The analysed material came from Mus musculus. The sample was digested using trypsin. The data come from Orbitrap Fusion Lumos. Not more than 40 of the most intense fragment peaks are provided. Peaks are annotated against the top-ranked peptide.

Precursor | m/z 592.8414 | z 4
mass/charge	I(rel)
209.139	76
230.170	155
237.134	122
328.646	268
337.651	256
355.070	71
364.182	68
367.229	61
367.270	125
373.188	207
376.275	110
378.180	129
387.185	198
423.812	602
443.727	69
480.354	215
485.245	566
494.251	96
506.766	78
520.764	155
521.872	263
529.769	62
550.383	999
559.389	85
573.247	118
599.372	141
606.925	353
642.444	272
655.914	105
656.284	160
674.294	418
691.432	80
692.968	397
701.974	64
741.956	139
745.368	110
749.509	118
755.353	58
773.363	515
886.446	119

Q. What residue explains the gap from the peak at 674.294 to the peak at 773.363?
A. It works out to 99.069, which fits valine (V) (residue mass 99.068).

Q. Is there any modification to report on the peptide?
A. Yes, the peptide has a TMT 6/10/11-plex tag on the N-terminus, methylthio (MMTS) blocking on C3, phosphorylation on T11, a TMT 6/10/11-plex tag on K14 and a TMT 6/10/11-plex tag on K15.

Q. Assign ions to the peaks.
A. y1 +K[TMT6plex] (376.275); y2²⁺ +K[TMT6plex] (367.270); y3²⁺ +L (423.812); y4²⁺ +I (480.354); y6²⁺ +GT[Phospho] (599.372); y7²⁺ +L (655.914); y8²⁺ +A (691.432); y9²⁺ +T (741.956); b1 +[TMT6plex]-H (367.229); b3 +GC[Methylthio] (573.247); b4 +T (674.294); b4²⁺ (337.651); b5 +V (773.363); b5²⁺ (387.185); b6 +L (886.446); b6²⁺ (443.727); b7²⁺ +T (494.251); b8²⁺ +A (529.769); y5-H3PO4²⁺ (521.872); y6-H3PO4²⁺ (550.383); y7-H3PO4²⁺ (606.925); y8-H3PO4²⁺ (642.444); y9-H3PO4²⁺ (692.968); y10-H3PO4²⁺ (749.509); b4-H2O (656.284); b4-H2O²⁺ (328.646); b5-H2O (755.353); b5-H2O²⁺ (378.180); b7-H2O²⁺ (485.245); b8-H2O²⁺ (520.764); a5 (745.368); whole tag (230.170)

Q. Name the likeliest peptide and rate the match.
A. [TMT6plex]-HGC[Methylthio]TVLTALGT[Phospho]ILK[TMT6plex]K[TMT6plex] (prob. 99%)

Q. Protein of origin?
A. Myoglobin (Mb, P04247), residues 65 to 79.